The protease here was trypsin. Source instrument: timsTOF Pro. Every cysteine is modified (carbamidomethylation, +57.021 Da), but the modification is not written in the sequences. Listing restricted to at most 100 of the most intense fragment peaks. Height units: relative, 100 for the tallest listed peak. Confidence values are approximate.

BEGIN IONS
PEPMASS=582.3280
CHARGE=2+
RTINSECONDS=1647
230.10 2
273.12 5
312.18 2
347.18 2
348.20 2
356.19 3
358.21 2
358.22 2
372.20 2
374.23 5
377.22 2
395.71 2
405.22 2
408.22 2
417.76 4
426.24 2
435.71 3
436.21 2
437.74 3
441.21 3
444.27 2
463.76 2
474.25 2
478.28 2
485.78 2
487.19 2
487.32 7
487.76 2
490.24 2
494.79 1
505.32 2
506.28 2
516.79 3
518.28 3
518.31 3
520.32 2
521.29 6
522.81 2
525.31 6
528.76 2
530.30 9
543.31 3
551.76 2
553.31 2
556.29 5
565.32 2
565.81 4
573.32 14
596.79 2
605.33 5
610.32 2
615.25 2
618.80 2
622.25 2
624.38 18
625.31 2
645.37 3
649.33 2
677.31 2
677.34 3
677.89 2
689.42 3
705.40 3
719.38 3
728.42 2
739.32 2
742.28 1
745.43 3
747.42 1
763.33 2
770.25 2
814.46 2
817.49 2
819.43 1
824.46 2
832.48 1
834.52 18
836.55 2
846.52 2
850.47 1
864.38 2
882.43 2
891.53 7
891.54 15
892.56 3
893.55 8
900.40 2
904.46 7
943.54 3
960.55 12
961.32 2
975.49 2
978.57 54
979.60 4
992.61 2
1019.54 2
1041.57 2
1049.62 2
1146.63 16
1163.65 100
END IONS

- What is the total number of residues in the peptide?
  It contains 11 residues.

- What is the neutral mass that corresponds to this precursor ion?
  Using (m/z − 1.00728) × 2, the mass is 1162.641 Da.

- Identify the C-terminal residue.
  K (lysine).

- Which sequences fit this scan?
  NASGPLHLNIK (confidence 0.99)

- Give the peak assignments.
  374.23 is y3 | 487.32 is y4 | 624.38 is y5 | 834.52 is y7 | 417.76 is y7^2 | 891.54 is y8 | 978.57 is y9 | 1049.62 is y10 | 525.31 is y10^2 | 273.12 is b3 | 677.34 is b7 | 395.71 is b8^2 | 904.46 is b9 | 817.49 is y7-NH3 | 960.55 is y9-H2O | 516.79 is y10-NH3^2 | 573.32 is prec-H2O^2 | 1163.65 is prec | 348.20 is PLH internal | 405.22 is GPLH internal | 478.28 is LHLN internal